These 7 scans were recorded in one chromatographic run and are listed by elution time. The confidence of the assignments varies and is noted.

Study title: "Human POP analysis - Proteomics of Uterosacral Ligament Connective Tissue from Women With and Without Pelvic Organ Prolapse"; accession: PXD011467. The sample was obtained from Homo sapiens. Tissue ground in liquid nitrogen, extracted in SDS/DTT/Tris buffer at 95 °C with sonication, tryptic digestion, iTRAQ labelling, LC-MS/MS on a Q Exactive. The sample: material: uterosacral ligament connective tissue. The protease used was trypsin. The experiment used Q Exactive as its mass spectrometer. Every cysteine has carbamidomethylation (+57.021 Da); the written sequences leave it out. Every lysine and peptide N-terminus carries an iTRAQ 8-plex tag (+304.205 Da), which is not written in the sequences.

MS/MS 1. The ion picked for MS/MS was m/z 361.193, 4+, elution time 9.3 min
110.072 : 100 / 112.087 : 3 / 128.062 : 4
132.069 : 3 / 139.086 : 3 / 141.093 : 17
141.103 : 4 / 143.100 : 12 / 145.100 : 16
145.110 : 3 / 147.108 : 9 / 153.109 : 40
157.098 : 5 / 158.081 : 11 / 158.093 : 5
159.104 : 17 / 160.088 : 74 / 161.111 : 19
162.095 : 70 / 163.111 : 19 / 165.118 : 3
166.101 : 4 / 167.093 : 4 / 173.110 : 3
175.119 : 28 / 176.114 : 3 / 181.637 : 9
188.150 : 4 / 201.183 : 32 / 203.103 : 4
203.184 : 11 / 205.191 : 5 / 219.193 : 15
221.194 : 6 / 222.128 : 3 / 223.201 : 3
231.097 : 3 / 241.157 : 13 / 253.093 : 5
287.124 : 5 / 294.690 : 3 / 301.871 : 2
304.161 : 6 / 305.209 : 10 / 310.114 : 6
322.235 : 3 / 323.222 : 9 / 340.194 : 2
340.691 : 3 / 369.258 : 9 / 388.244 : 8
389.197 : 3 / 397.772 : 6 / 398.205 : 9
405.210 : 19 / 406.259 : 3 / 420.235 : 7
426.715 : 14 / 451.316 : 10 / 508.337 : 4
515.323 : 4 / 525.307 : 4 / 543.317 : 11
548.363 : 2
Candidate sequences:
#1 THHDGAITER via the M+1 peak (almost certain)
Interpreted peaks:
110.072 : 100 Imm-H / 112.087 : 3 Imm-R-NH3 / 128.062 : 4 ?
132.069 : 3 ? / 139.086 : 3 ? / 141.093 : 17 ?
141.103 : 4 ? / 143.100 : 12 ? / 145.100 : 16 ?
145.110 : 3 ? / 147.108 : 9 ? / 153.109 : 40 ?
157.098 : 5 ? / 158.081 : 11 ? / 158.093 : 5 y(1)-NH3
159.104 : 17 ? / 160.088 : 74 ? / 161.111 : 19 ?
162.095 : 70 ? / 163.111 : 19 ? / 165.118 : 3 ?
166.101 : 4 ? / 167.093 : 4 ? / 173.110 : 3 ?
175.119 : 28 y(1) / 176.114 : 3 ? / 181.637 : 9 ?
188.150 : 4 ? / 201.183 : 32 ? / 203.103 : 4 ?
203.184 : 11 ? / 205.191 : 5 ? / 219.193 : 15 ?
221.194 : 6 ? / 222.128 : 3 ? / 223.201 : 3 ?
231.097 : 3 ? / 241.157 : 13 ? / 253.093 : 5 ?
287.124 : 5 ? / 294.690 : 3 ? / 301.871 : 2 ?
304.161 : 6 y(2) / 305.209 : 10 intact tag / 310.114 : 6 int(HDG)
322.235 : 3 ? / 323.222 : 9 ? / 340.194 : 2 ?
340.691 : 3 b(3)++ / 369.258 : 9 ? / 388.244 : 8 ?
389.197 : 3 b(4)-H2O++ / 397.772 : 6 ? / 398.205 : 9 b(4)++
405.210 : 19 y(3) / 406.259 : 3 b(1) / 420.235 : 7 ?
426.715 : 14 b(5)++ / 451.316 : 10 ? / 508.337 : 4 ?
515.323 : 4 a(2) / 525.307 : 4 b(2)-H2O / 543.317 : 11 b(2)
548.363 : 2 ?

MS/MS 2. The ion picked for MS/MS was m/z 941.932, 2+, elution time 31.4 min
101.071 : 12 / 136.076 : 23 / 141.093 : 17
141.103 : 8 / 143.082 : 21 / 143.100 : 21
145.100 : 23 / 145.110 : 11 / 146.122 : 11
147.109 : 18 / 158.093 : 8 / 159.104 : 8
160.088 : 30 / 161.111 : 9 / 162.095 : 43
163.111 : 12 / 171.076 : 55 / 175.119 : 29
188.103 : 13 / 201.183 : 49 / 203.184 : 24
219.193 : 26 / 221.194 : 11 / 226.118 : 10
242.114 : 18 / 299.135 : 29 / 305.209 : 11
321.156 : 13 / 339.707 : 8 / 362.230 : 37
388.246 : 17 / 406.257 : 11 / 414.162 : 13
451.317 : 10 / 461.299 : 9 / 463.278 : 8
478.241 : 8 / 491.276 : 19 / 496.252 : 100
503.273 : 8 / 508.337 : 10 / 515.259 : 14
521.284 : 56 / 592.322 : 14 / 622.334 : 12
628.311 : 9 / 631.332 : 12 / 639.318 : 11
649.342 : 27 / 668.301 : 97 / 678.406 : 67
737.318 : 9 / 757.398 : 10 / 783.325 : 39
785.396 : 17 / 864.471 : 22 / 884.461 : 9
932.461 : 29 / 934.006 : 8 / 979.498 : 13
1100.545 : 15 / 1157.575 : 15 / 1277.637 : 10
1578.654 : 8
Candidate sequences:
#1 TDTYVTDN(+0.98)GDGTYR (almost certain)
Interpreted peaks:
101.071 : 12 ? / 136.076 : 23 Imm-Y / 141.093 : 17 ?
141.103 : 8 ? / 143.082 : 21 ? / 143.100 : 21 ?
145.100 : 23 ? / 145.110 : 11 ? / 146.122 : 11 ?
147.109 : 18 ? / 158.093 : 8 y(1)-NH3 / 159.104 : 8 ?
160.088 : 30 ? / 161.111 : 9 ? / 162.095 : 43 ?
163.111 : 12 ? / 171.076 : 55 ? / 175.119 : 29 y(1)
188.103 : 13 ? / 201.183 : 49 ? / 203.184 : 24 ?
219.193 : 26 ? / 221.194 : 11 ? / 226.118 : 10 ?
242.114 : 18 ? / 299.135 : 29 ? / 305.209 : 11 ?
321.156 : 13 y(2)-NH3 / 339.707 : 8 ? / 362.230 : 37 ?
388.246 : 17 ? / 406.257 : 11 b(1) / 414.162 : 13 ?
451.317 : 10 ? / 461.299 : 9 ? / 463.278 : 8 ?
478.241 : 8 y(4)-H2O / 491.276 : 19 ? / 496.252 : 100 y(4)
503.273 : 8 b(2)-H2O / 508.337 : 10 ? / 515.259 : 14 ?
521.284 : 56 b(2) / 592.322 : 14 ? / 622.334 : 12 b(3)
628.311 : 9 ? / 631.332 : 12 ? / 639.318 : 11 ?
649.342 : 27 ? / 668.301 : 97 y(6) / 678.406 : 67 ?
737.318 : 9 ? / 757.398 : 10 a(4) / 783.325 : 39 y(7)
785.396 : 17 b(4) / 864.471 : 22 ? / 884.461 : 9 b(5)
932.461 : 29 ? / 934.006 : 8 ? / 979.498 : 13 ?
1100.545 : 15 b(7) / 1157.575 : 15 ? / 1277.637 : 10 ?
1578.654 : 8 ?

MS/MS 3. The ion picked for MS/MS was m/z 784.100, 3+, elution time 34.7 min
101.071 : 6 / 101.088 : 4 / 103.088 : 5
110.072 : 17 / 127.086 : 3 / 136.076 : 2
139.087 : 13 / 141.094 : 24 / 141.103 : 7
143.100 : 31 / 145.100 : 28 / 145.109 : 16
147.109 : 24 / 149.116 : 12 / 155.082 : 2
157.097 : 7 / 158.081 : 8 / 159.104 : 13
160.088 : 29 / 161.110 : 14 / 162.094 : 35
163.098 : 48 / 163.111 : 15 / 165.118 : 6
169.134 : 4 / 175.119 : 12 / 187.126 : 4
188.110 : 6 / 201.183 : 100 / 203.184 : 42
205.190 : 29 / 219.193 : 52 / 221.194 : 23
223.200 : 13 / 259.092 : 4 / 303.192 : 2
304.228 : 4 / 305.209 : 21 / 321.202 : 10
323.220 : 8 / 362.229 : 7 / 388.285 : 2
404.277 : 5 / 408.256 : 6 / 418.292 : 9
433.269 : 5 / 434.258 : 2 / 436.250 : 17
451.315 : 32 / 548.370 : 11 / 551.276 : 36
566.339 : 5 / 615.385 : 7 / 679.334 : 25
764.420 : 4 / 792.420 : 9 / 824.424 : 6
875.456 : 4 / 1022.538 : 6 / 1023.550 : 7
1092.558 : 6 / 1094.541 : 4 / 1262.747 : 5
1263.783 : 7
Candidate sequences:
#1 MDQITAQKEEDK via the M+2 peak (almost certain)
Interpreted peaks:
101.071 : 6 Imm-Q / 101.088 : 4 ? / 103.088 : 5 ?
110.072 : 17 ? / 127.086 : 3 ? / 136.076 : 2 ?
139.087 : 13 ? / 141.094 : 24 ? / 141.103 : 7 ?
143.100 : 31 ? / 145.100 : 28 ? / 145.109 : 16 ?
147.109 : 24 ? / 149.116 : 12 ? / 155.082 : 2 ?
157.097 : 7 ? / 158.081 : 8 ? / 159.104 : 13 ?
160.088 : 29 ? / 161.110 : 14 ? / 162.094 : 35 ?
163.098 : 48 ? / 163.111 : 15 ? / 165.118 : 6 ?
169.134 : 4 ? / 175.119 : 12 ? / 187.126 : 4 ?
188.110 : 6 ? / 201.183 : 100 ? / 203.184 : 42 ?
205.190 : 29 ? / 219.193 : 52 ? / 221.194 : 23 ?
223.200 : 13 ? / 259.092 : 4 ? / 303.192 : 2 ?
304.228 : 4 ? / 305.209 : 21 intact tag / 321.202 : 10 ?
323.220 : 8 ? / 362.229 : 7 ? / 388.285 : 2 ?
404.277 : 5 ? / 408.256 : 6 a(1) / 418.292 : 9 ?
433.269 : 5 ? / 434.258 : 2 ? / 436.250 : 17 b(1)
451.315 : 32 y(1) / 548.370 : 11 ? / 551.276 : 36 b(2)
566.339 : 5 y(2) / 615.385 : 7 ? / 679.334 : 25 b(3)
764.420 : 4 a(4) / 792.420 : 9 b(4) / 824.424 : 6 y(4)
875.456 : 4 b(5)-H2O / 1022.538 : 6 ? / 1023.550 : 7 ?
1092.558 : 6 b(7) / 1094.541 : 4 ? / 1262.747 : 5 ?
1263.783 : 7 ?

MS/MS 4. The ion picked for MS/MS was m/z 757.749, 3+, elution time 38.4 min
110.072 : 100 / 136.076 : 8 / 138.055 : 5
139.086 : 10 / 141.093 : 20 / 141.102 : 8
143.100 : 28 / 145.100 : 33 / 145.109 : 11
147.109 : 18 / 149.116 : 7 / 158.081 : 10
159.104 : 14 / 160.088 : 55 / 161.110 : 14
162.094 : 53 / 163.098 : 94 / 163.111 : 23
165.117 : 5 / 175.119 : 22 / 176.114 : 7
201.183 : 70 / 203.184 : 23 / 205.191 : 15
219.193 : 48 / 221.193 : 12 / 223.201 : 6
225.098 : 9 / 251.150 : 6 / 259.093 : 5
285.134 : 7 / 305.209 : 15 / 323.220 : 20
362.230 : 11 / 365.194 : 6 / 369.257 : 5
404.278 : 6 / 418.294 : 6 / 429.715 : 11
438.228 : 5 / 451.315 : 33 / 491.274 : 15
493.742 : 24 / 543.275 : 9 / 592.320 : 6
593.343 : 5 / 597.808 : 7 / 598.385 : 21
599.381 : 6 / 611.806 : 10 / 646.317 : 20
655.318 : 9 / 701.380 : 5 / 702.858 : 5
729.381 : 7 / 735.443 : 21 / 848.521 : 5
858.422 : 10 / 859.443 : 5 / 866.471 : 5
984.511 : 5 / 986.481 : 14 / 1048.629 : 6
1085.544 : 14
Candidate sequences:
#1 GETHEQVHSILHFK via the M+1 peak (almost certain)
Interpreted peaks:
110.072 : 100 Imm-H / 136.076 : 8 ? / 138.055 : 5 ?
139.086 : 10 ? / 141.093 : 20 ? / 141.102 : 8 ?
143.100 : 28 ? / 145.100 : 33 ? / 145.109 : 11 ?
147.109 : 18 ? / 149.116 : 7 ? / 158.081 : 10 ?
159.104 : 14 ? / 160.088 : 55 ? / 161.110 : 14 ?
162.094 : 53 ? / 163.098 : 94 ? / 163.111 : 23 ?
165.117 : 5 ? / 175.119 : 22 ? / 176.114 : 7 ?
201.183 : 70 ? / 203.184 : 23 ? / 205.191 : 15 ?
219.193 : 48 ? / 221.193 : 12 ? / 223.201 : 6 ?
225.098 : 9 ? / 251.150 : 6 ? / 259.093 : 5 ?
285.134 : 7 ? / 305.209 : 15 intact tag / 323.220 : 20 ?
362.230 : 11 b(1) / 365.194 : 6 b(4)++ / 369.257 : 5 ?
404.278 : 6 ? / 418.294 : 6 ? / 429.715 : 11 b(5)++
438.228 : 5 ? / 451.315 : 33 y(1) / 491.274 : 15 b(2)
493.742 : 24 b(6)++ / 543.275 : 9 b(7)++ / 592.320 : 6 b(3)
593.343 : 5 y(7)++ / 597.808 : 7 ? / 598.385 : 21 y(2)
599.381 : 6 ? / 611.806 : 10 b(8)++ / 646.317 : 20 b(9)-H2O++
655.318 : 9 b(9)++ / 701.380 : 5 a(4) / 702.858 : 5 b(10)-H2O++
729.381 : 7 b(4) / 735.443 : 21 y(3) / 848.521 : 5 y(4)
858.422 : 10 b(5) / 859.443 : 5 ? / 866.471 : 5 ?
984.511 : 5 ? / 986.481 : 14 b(6) / 1048.629 : 6 y(6)
1085.544 : 14 b(7)

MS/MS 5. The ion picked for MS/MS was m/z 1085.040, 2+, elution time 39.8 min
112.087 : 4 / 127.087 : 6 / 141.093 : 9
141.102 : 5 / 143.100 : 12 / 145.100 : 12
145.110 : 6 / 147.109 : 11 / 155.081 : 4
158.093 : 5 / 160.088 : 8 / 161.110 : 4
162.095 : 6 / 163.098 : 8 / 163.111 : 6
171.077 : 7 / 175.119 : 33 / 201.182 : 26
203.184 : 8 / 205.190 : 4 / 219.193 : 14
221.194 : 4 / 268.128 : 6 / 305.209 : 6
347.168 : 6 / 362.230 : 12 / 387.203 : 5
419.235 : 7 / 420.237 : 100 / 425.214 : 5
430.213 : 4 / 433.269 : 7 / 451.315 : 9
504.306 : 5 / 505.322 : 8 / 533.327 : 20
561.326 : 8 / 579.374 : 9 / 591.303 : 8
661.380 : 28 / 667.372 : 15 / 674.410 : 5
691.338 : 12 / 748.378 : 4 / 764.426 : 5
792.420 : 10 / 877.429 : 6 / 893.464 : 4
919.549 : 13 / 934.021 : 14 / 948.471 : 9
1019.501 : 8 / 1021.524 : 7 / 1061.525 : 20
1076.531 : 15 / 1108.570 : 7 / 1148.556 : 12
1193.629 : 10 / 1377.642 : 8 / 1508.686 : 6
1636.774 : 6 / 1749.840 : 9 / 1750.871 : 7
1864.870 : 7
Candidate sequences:
#1 DIQMTQSPSSVSASVGDR (almost certain)
Interpreted peaks:
112.087 : 4 Imm-R-NH3 / 127.087 : 6 ? / 141.093 : 9 ?
141.102 : 5 ? / 143.100 : 12 ? / 145.100 : 12 ?
145.110 : 6 ? / 147.109 : 11 ? / 155.081 : 4 ?
158.093 : 5 y(1)-NH3 / 160.088 : 8 ? / 161.110 : 4 ?
162.095 : 6 ? / 163.098 : 8 ? / 163.111 : 6 ?
171.077 : 7 ? / 175.119 : 33 y(1) / 201.182 : 26 ?
203.184 : 8 ? / 205.190 : 4 ? / 219.193 : 14 ?
221.194 : 4 ? / 268.128 : 6 ? / 305.209 : 6 intact tag
347.168 : 6 y(3) / 362.230 : 12 ? / 387.203 : 5 ?
419.235 : 7 ? / 420.237 : 100 b(1) / 425.214 : 5 ?
430.213 : 4 y(9)-H2O++ / 433.269 : 7 ? / 451.315 : 9 ?
504.306 : 5 ? / 505.322 : 8 a(2) / 533.327 : 20 b(2)
561.326 : 8 ? / 579.374 : 9 ? / 591.303 : 8 ?
661.380 : 28 b(3) / 667.372 : 15 ? / 674.410 : 5 ?
691.338 : 12 y(7) / 748.378 : 4 ? / 764.426 : 5 a(4)
792.420 : 10 b(4) / 877.429 : 6 y(9) / 893.464 : 4 b(5)
919.549 : 13 ? / 934.021 : 14 ? / 948.471 : 9 ?
1019.501 : 8 ? / 1021.524 : 7 b(6) / 1061.525 : 20 y(11)
1076.531 : 15 parent-NH3++ / 1108.570 : 7 b(7) / 1148.556 : 12 y(12)
1193.629 : 10 ? / 1377.642 : 8 y(14) / 1508.686 : 6 y(15)
1636.774 : 6 y(16) / 1749.840 : 9 y(17) / 1750.871 : 7 ?
1864.870 : 7 ?

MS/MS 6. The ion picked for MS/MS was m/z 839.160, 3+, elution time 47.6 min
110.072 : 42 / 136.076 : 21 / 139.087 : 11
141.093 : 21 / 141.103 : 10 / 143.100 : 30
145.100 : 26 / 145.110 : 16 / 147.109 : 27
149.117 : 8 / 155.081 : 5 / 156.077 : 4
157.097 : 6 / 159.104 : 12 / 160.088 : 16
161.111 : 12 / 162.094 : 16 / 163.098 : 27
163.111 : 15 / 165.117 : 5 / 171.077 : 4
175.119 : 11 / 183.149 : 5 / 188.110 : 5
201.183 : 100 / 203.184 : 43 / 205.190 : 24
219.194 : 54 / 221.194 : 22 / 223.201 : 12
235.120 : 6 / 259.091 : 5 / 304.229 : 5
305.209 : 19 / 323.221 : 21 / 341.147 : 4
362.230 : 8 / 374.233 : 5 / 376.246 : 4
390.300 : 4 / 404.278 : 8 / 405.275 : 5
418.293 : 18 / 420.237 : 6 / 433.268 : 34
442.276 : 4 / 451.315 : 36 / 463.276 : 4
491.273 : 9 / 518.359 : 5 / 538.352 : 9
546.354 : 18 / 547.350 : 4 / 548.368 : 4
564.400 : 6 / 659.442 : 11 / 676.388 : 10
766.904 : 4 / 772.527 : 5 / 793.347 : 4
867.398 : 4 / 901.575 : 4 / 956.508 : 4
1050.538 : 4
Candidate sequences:
#1 QIILEKEETEELK via the M+1 peak (more likely than not)
Interpreted peaks:
110.072 : 42 ? / 136.076 : 21 ? / 139.087 : 11 ?
141.093 : 21 ? / 141.103 : 10 ? / 143.100 : 30 ?
145.100 : 26 ? / 145.110 : 16 ? / 147.109 : 27 ?
149.117 : 8 ? / 155.081 : 5 ? / 156.077 : 4 ?
157.097 : 6 ? / 159.104 : 12 ? / 160.088 : 16 ?
161.111 : 12 ? / 162.094 : 16 ? / 163.098 : 27 ?
163.111 : 15 ? / 165.117 : 5 ? / 171.077 : 4 ?
175.119 : 11 ? / 183.149 : 5 ? / 188.110 : 5 ?
201.183 : 100 ? / 203.184 : 43 ? / 205.190 : 24 ?
219.194 : 54 ? / 221.194 : 22 ? / 223.201 : 12 ?
235.120 : 6 ? / 259.091 : 5 ? / 304.229 : 5 ?
305.209 : 19 ? / 323.221 : 21 ? / 341.147 : 4 ?
362.230 : 8 ? / 374.233 : 5 ? / 376.246 : 4 ?
390.300 : 4 ? / 404.278 : 8 ? / 405.275 : 5 a(1)
418.293 : 18 ? / 420.237 : 6 ? / 433.268 : 34 b(1)
442.276 : 4 ? / 451.315 : 36 y(1) / 463.276 : 4 ?
491.273 : 9 ? / 518.359 : 5 a(2) / 538.352 : 9 ?
546.354 : 18 b(2) / 547.350 : 4 ? / 548.368 : 4 ?
564.400 : 6 y(2) / 659.442 : 11 b(3) / 676.388 : 10 ?
766.904 : 4 ? / 772.527 : 5 b(4) / 793.347 : 4 ?
867.398 : 4 ? / 901.575 : 4 b(5) / 956.508 : 4 ?
1050.538 : 4 ?

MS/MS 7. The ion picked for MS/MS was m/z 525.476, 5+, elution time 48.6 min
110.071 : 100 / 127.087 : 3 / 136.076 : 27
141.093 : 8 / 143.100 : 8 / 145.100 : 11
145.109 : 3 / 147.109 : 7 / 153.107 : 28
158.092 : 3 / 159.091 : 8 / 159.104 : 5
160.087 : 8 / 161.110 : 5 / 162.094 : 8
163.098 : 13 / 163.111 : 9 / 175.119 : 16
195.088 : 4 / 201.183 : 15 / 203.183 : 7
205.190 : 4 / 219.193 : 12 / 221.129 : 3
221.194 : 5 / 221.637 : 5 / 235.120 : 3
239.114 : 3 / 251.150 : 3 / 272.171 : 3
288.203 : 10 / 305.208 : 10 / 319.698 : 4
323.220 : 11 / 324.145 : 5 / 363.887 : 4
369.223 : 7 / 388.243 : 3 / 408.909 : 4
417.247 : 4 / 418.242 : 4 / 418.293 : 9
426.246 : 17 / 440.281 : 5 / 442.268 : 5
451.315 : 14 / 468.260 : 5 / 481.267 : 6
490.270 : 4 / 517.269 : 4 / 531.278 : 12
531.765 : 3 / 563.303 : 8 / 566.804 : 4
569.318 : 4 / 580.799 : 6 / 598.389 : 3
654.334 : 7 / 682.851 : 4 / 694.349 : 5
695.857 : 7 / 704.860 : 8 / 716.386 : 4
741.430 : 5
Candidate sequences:
#1 CEDRPVVFTHLLTADHGPPR via the M+2 peak (highly likely)
Interpreted peaks:
110.071 : 100 Imm-H / 127.087 : 3 ? / 136.076 : 27 ?
141.093 : 8 ? / 143.100 : 8 ? / 145.100 : 11 ?
145.109 : 3 ? / 147.109 : 7 ? / 153.107 : 28 ?
158.092 : 3 y(1)-NH3 / 159.091 : 8 ? / 159.104 : 5 ?
160.087 : 8 ? / 161.110 : 5 ? / 162.094 : 8 ?
163.098 : 13 ? / 163.111 : 9 ? / 175.119 : 16 y(1)
195.088 : 4 ? / 201.183 : 15 ? / 203.183 : 7 ?
205.190 : 4 ? / 219.193 : 12 ? / 221.129 : 3 ?
221.194 : 5 ? / 221.637 : 5 ? / 235.120 : 3 ?
239.114 : 3 ? / 251.150 : 3 ? / 272.171 : 3 y(2)
288.203 : 10 ? / 305.208 : 10 ? / 319.698 : 4 ?
323.220 : 11 ? / 324.145 : 5 ? / 363.887 : 4 ?
369.223 : 7 y(3) / 388.243 : 3 ? / 408.909 : 4 ?
417.247 : 4 ? / 418.242 : 4 ? / 418.293 : 9 ?
426.246 : 17 y(4) / 440.281 : 5 ? / 442.268 : 5 ?
451.315 : 14 ? / 468.260 : 5 ? / 481.267 : 6 ?
490.270 : 4 ? / 517.269 : 4 ? / 531.278 : 12 ?
531.765 : 3 ? / 563.303 : 8 y(5) / 566.804 : 4 ?
569.318 : 4 ? / 580.799 : 6 b(7)++ / 598.389 : 3 ?
654.334 : 7 b(8)++ / 682.851 : 4 ? / 694.349 : 5 ?
695.857 : 7 b(9)-H2O++ / 704.860 : 8 b(9)++ / 716.386 : 4 ?
741.430 : 5 ?